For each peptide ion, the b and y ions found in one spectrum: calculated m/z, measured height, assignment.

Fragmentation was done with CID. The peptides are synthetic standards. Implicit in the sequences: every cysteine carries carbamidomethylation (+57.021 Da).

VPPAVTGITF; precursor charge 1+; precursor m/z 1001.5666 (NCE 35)
m/z 294.181, intensità 1 b3; m/z 365.218, intensità 15 b4; m/z 380.218, intensità 1 y3; m/z 437.239, intensità 1 y4; m/z 464.287, intensità 11 b5;
m/z 538.287, intensità 1 y5; m/z 565.334, intensità 6 b6; m/z 622.356, intensità 9 b7; m/z 637.356, intensità 3 y6; m/z 735.440, intensità 100 b8;
m/z 805.445, intensità 11 y8; m/z 836.488, intensità 21 b9; m/z 902.498, intensità 18 y9

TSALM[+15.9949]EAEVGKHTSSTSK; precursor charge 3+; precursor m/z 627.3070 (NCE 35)
m/z 189.087, intensità 2 b2; m/z 234.145, intensità 1 y2; m/z 255.132, intensità 1 y5^2; m/z 260.124, intensità 4 b3; m/z 335.193, intensità 1 y3;
m/z 373.208, intensità 2 b4; m/z 374.185, intensità 8 y7^2; m/z 422.225, intensità 1 y4; m/z 438.233, intensità 2 y8^2; m/z 466.743, intensità 5 y9^2;
m/z 509.257, intensità 3 y5; m/z 516.278, intensità 9 y10^2; m/z 520.244, intensità 3 b5; m/z 567.279, intensità 2 b11^2; m/z 580.799, intensità 7 y11^2;
m/z 610.304, intensità 15 y6; m/z 616.318, intensità 15 y12^2; m/z 635.808, intensità 1 b12^2; m/z 649.286, intensità 1 b6; m/z 680.839, intensità 25 y13^2;
m/z 686.332, intensità 3 b13^2; m/z 720.323, intensità 1 b7; m/z 747.363, intensità 8 y7; m/z 754.357, intensità 56 y14^2; m/z 773.364, intensità 1 b15^2;
m/z 810.898, intensità 58 y15^2; m/z 846.417, intensità 100 y16^2; m/z 849.366, intensità 4 b8; m/z 867.404, intensità 3 b17^2; m/z 875.458, intensità 1 y8;
m/z 889.933, intensità 14 y17^2; m/z 932.480, intensità 2 y9; m/z 948.434, intensità 2 b9; m/z 1005.456, intensità 2 b10; m/z 1031.548, intensità 1 y10;
m/z 1133.551, intensità 1 b11; m/z 1160.591, intensità 1 y11; m/z 1231.628, intensità 1 y12; m/z 1458.689, intensità 1 b14

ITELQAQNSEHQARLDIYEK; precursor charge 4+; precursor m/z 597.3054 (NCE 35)
m/z 215.139, intensità 5 b2; m/z 220.113, intensità 1 y3^2; m/z 276.155, intensità 1 y2; m/z 312.843, intensità 1 y7^3; m/z 334.169, intensità 1 y5^2;
m/z 344.182, intensità 3 b3; m/z 379.208, intensità 1 y9^3; m/z 390.711, intensità 1 y6^2; m/z 424.895, intensità 1 y10^3; m/z 439.219, intensità 2 y3;
m/z 457.266, intensità 3 b4; m/z 467.909, intensità 1 y11^3; m/z 496.920, intensità 2 y12^3; m/z 504.280, intensità 2 y8^2; m/z 534.934, intensità 6 y13^3;
m/z 552.303, intensità 3 y4; m/z 568.309, intensità 1 y9^2; m/z 573.964, intensità 3 b15^3; m/z 577.620, intensità 5 y14^3; m/z 585.324, intensità 15 b5;
m/z 612.306, intensità 1 b16^3; m/z 636.838, intensità 3 y10^2; m/z 643.985, intensità 18 y16^3; m/z 656.361, intensità 2 b6; m/z 667.330, intensità 1 y5;
m/z 681.680, intensità 34 y17^3; m/z 690.331, intensità 1 b12^2; m/z 701.360, intensità 1 y11^2; m/z 704.355, intensità 2 b18^3; m/z 724.694, intensità 100 y18^3;
m/z 725.850, intensità 33 b13^2; m/z 744.876, intensità 2 y12^2; m/z 747.370, intensità 2 b19^3; m/z 780.414, intensità 1 y6; m/z 784.420, intensità 1 b7;
m/z 801.897, intensità 7 y13^2; m/z 803.900, intensità 2 b14^2; m/z 860.442, intensità 1 b15^2; m/z 865.926, intensità 1 y14^2; m/z 898.463, intensità 1 b8;
m/z 917.956, intensità 1 b16^2; m/z 936.515, intensità 1 y7; m/z 965.474, intensità 2 y16^2; m/z 974.498, intensità 1 b17^2; m/z 985.495, intensità 1 b9;
m/z 1007.552, intensità 1 y8; m/z 1056.029, intensità 1 b18^2; m/z 1086.538, intensità 1 y18^2; m/z 1114.537, intensità 1 b10; m/z 1120.551, intensità 1 b19^2;
m/z 1251.596, intensità 1 b11

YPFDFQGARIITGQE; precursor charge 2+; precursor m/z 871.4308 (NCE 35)
m/z 261.123, intensità 1 b2; m/z 276.119, intensità 2 y2; m/z 333.140, intensità 1 y3; m/z 408.192, intensità 2 b3; m/z 434.188, intensità 9 y4;
m/z 523.219, intensità 10 b4; m/z 541.756, intensità 1 b9^2; m/z 547.272, intensità 3 y5; m/z 598.298, intensità 2 b10^2; m/z 610.325, intensità 1 y11^2;
m/z 654.840, intensità 4 b11^2; m/z 660.356, intensità 3 y6; m/z 667.839, intensità 1 y12^2; m/z 670.287, intensità 3 b5; m/z 705.364, intensità 5 b12^2;
m/z 733.875, intensità 2 b13^2; m/z 741.373, intensità 6 y13^2; m/z 789.899, intensità 16 y14^2; m/z 797.904, intensità 100 b14^2; m/z 798.346, intensità 100 b6;
m/z 816.457, intensità 9 y7; m/z 855.367, intensità 1 b7; m/z 887.495, intensità 4 y8; m/z 926.404, intensità 4 b8; m/z 944.516, intensità 22 y9;
m/z 1072.575, intensità 9 y10; m/z 1082.505, intensità 7 b9; m/z 1195.589, intensità 9 b10; m/z 1219.643, intensità 18 y11; m/z 1308.674, intensità 39 b11;
m/z 1334.670, intensità 9 y12; m/z 1409.721, intensità 9 b12; m/z 1466.743, intensità 5 b13; m/z 1481.738, intensità 6 y13; m/z 1578.791, intensità 1 y14;
m/z 1594.801, intensità 1 b14

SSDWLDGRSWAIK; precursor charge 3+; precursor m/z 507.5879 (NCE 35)
m/z 147.113, intensità 2 y1; m/z 166.121, intensità 1 y3^2; m/z 175.071, intensità 10 b2; m/z 259.160, intensità 1 y4^2; m/z 260.197, intensità 1 y2;
m/z 290.098, intensità 4 b3; m/z 331.234, intensità 1 y3; m/z 409.238, intensità 62 y7^2; m/z 459.209, intensità 1 b8^2; m/z 466.751, intensità 10 y8^2;
m/z 476.178, intensità 5 b4; m/z 502.725, intensità 1 b9^2; m/z 517.313, intensità 1 y4; m/z 523.293, intensità 20 y9^2; m/z 589.262, intensità 2 b5;
m/z 604.345, intensità 1 y5; m/z 616.333, intensità 33 y10^2; m/z 631.283, intensità 1 b11^2; m/z 673.846, intensità 100 y11^2; m/z 687.826, intensità 2 b12^2;
m/z 704.289, intensità 7 b6; m/z 717.362, intensità 20 y12^2; m/z 761.310, intensità 1 b7; m/z 817.468, intensità 1 y7; m/z 917.411, intensità 1 b8;
m/z 932.495, intensità 1 y8; m/z 1045.579, intensità 1 y9; m/z 1261.560, intensità 1 b11

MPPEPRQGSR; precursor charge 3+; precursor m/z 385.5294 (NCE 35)
m/z 175.119, intensità 1 y1; m/z 224.119, intensità 1 y4^2; m/z 229.101, intensità 8 b2; m/z 262.151, intensità 1 y2; m/z 302.170, intensità 1 y5^2;
m/z 326.153, intensità 2 b3; m/z 350.696, intensità 31 y6^2; m/z 415.217, intensità 15 y7^2; m/z 418.708, intensità 1 b7^2; m/z 447.219, intensità 2 b8^2;
m/z 447.231, intensità 2 y4; m/z 455.196, intensità 10 b4; m/z 463.744, intensità 96 y8^2; m/z 490.735, intensità 1 b9^2; m/z 512.270, intensità 100 y9^2;
m/z 552.249, intensità 1 b5; m/z 603.332, intensità 1 y5; m/z 700.385, intensità 1 y6; m/z 829.427, intensità 1 y7

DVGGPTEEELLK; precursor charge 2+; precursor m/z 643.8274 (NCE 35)
m/z 215.103, intensità 12 b2; m/z 260.197, intensità 3 y2; m/z 272.124, intensità 5 b3; m/z 329.146, intensità 10 b4; m/z 373.281, intensità 3 y3;
m/z 380.708, intensità 1 y6^2; m/z 426.198, intensità 1 b5; m/z 431.232, intensità 1 y7^2; m/z 479.758, intensità 22 y8^2; m/z 502.324, intensità 3 y4;
m/z 508.269, intensità 10 y9^2; m/z 527.246, intensità 2 b6; m/z 536.780, intensità 100 y10^2; m/z 586.314, intensità 6 y11^2; m/z 631.366, intensità 12 y5;
m/z 656.289, intensità 3 b7; m/z 760.409, intensità 5 y6; m/z 785.331, intensità 2 b8; m/z 861.456, intensità 3 y7; m/z 914.374, intensità 2 b9;
m/z 958.509, intensità 39 y8; m/z 1015.531, intensità 15 y9; m/z 1027.458, intensità 4 b10; m/z 1072.552, intensità 74 y10; m/z 1140.542, intensità 12 b11

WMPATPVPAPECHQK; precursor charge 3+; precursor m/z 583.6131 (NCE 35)
m/z 275.171, intensità 1 y2; m/z 286.634, intensità 1 y4^2; m/z 318.127, intensità 8 b2; m/z 351.155, intensità 1 y5^2; m/z 399.682, intensità 1 y6^2;
m/z 412.230, intensità 1 y3; m/z 415.180, intensità 1 b3; m/z 435.200, intensità 1 y7^2; m/z 483.727, intensità 4 y8^2; m/z 486.217, intensità 1 b4;
m/z 587.265, intensità 1 b5; m/z 632.311, intensità 1 y11^2; m/z 667.830, intensità 1 y12^2; m/z 684.317, intensità 1 b6; m/z 701.304, intensità 1 y5;
m/z 716.356, intensità 100 y13^2; m/z 781.876, intensità 1 y14^2; m/z 783.386, intensità 1 b7; m/z 798.356, intensità 1 y6; m/z 869.393, intensità 1 y7;
m/z 951.476, intensità 1 b9; m/z 966.446, intensità 1 y8; m/z 1065.515, intensità 1 y9; m/z 1162.567, intensità 1 y10; m/z 1177.571, intensità 1 b11;
m/z 1263.615, intensità 1 y11

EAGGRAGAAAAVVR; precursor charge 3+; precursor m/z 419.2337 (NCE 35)
m/z 175.119, intensità 4 y1; m/z 187.132, intensità 2 y3^2; m/z 201.087, intensità 1 b2; m/z 222.650, intensità 12 y4^2; m/z 236.119, intensità 1 b5^2;
m/z 258.108, intensità 35 b3; m/z 258.169, intensità 35 y5^2; m/z 274.187, intensità 29 y2; m/z 293.687, intensità 31 y6^2; m/z 315.130, intensità 1 b4;
m/z 329.206, intensità 3 y7^2; m/z 357.716, intensità 2 y8^2; m/z 371.186, intensità 1 b9^2; m/z 373.256, intensità 76 y3; m/z 393.235, intensità 1 y9^2;
m/z 442.223, intensità 2 b11^2; m/z 444.293, intensità 100 y4; m/z 471.231, intensità 1 b5; m/z 471.286, intensità 1 y10^2; m/z 491.757, intensità 1 b12^2;
m/z 499.796, intensità 2 y11^2; m/z 515.330, intensità 56 y5; m/z 528.307, intensità 12 y12^2; m/z 541.291, intensità 1 b13^2; m/z 542.268, intensità 1 b6;
m/z 563.826, intensità 1 y13^2; m/z 586.367, intensità 11 y6; m/z 657.404, intensità 2 y7; m/z 670.327, intensità 1 b8; m/z 714.426, intensità 1 y8;
m/z 741.364, intensità 1 b9; m/z 785.463, intensità 1 y9; m/z 812.401, intensità 1 b10

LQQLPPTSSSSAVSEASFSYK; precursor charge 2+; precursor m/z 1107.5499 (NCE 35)
m/z 310.176, intensità 1 y2; m/z 370.208, intensità 8 b3; m/z 397.208, intensità 2 y3; m/z 483.293, intensità 15 b4; m/z 544.277, intensità 1 y4;
m/z 580.345, intensità 1 b5; m/z 588.283, intensità 1 y11^2; m/z 631.309, intensità 3 y5; m/z 631.799, intensità 3 y12^2; m/z 677.398, intensità 1 b6;
m/z 702.346, intensità 4 y6; m/z 778.446, intensità 3 b7; m/z 817.881, intensità 1 y16^2; m/z 831.388, intensità 2 y7; m/z 865.478, intensità 4 b8;
m/z 918.420, intensità 14 y8; m/z 922.949, intensità 9 y18^2; m/z 952.510, intensità 3 b9; m/z 986.979, intensità 10 y19^2; m/z 1017.489, intensità 4 y9;
m/z 1039.542, intensità 1 b10; m/z 1051.008, intensità 1 y20^2; m/z 1088.526, intensità 3 y10; m/z 1126.574, intensità 1 b11; m/z 1175.558, intensità 2 y11;
m/z 1197.611, intensità 2 b12; m/z 1262.590, intensità 4 y12; m/z 1296.679, intensità 8 b13; m/z 1349.622, intensità 7 y13; m/z 1383.711, intensità 1 b14;
m/z 1436.654, intensità 6 y14; m/z 1512.754, intensità 2 b15; m/z 1537.702, intensità 1 y15; m/z 1583.791, intensità 3 b16; m/z 1634.754, intensità 7 y16;
m/z 1670.823, intensità 1 b17; m/z 1731.807, intensità 100 y17; m/z 1817.892, intensità 2 b18; m/z 1844.891, intensità 5 y18

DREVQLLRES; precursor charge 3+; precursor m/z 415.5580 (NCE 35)
m/z 196.100, intensità 1 y3^2; m/z 201.093, intensità 6 b3^2; m/z 235.092, intensità 3 y2; m/z 250.627, intensità 4 b4^2; m/z 252.642, intensità 14 y4^2;
m/z 272.135, intensità 3 b2; m/z 309.184, intensità 27 y5^2; m/z 314.656, intensità 95 b5^2; m/z 371.198, intensità 85 b6^2; m/z 373.214, intensità 20 y6^2;
m/z 391.194, intensità 37 y3; m/z 401.178, intensità 16 b3; m/z 422.748, intensità 1 y7^2; m/z 427.740, intensità 14 b7^2; m/z 487.269, intensità 2 y8^2;
m/z 500.246, intensità 45 b4; m/z 504.278, intensità 92 y4; m/z 505.791, intensità 33 b8^2; m/z 565.320, intensità 1 y9^2; m/z 570.312, intensità 14 b9^2;
m/z 617.362, intensità 100 y5; m/z 628.305, intensità 39 b5; m/z 741.389, intensità 10 b6; m/z 745.420, intensità 3 y6; m/z 854.473, intensità 1 b7;
m/z 1010.574, intensità 1 b8